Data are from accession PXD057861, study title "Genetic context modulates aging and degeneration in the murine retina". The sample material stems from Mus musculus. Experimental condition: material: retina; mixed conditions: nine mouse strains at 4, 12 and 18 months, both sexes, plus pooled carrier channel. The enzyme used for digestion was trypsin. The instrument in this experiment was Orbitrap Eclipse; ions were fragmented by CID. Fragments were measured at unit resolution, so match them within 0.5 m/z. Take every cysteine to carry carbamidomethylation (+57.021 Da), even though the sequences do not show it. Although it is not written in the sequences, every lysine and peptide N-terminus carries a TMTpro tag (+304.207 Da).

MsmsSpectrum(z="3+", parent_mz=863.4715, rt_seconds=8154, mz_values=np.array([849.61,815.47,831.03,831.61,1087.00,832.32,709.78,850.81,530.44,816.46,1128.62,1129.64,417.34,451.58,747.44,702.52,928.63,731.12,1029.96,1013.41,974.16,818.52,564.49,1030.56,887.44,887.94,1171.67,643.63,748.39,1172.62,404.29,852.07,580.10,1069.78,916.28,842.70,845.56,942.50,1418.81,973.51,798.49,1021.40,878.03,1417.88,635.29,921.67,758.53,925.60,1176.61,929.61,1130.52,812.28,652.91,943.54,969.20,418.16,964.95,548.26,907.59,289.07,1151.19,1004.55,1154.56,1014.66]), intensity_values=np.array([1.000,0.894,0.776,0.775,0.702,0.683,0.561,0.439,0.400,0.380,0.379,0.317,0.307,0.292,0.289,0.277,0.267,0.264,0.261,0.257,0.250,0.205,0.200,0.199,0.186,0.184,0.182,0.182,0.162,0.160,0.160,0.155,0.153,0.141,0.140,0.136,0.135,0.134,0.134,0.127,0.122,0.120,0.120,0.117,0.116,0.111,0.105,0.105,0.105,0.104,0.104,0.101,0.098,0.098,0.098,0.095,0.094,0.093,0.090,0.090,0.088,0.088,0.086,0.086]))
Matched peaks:
417.34	y3 +QNR
530.44	y4 +L
758.53	y6 +DL
815.47	y7 +G
928.63	y8 +I
1171.67	y10 +NE
404.29	b1 +V
702.52	b5
849.61	b6 +F
1176.61	b9 +PTE
652.91	b10^2+ +Q
1417.88	b11 +I
709.78	b11^2+
831.03	b13^2+ +NE
887.44	b14^2+ +I
916.28	b15^2+ +G
973.51	b16^2+ +D
1087.00	b18^2+ +LL
798.49	y7-NH3
418.16	y3 isotope
816.46	y7 isotope
929.61	y8 isotope
1172.62	y10 isotope
Ranked matches:
- VGIGAFPTEQINEIGDLLQNR 0.99
Formula: C108[13C]7H187N29[15N]2O36
Backbone bonds with an ion: 12 of 20
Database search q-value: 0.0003
Protein's organism: Mus musculus
Precursor neutral mass: 2587.393 Da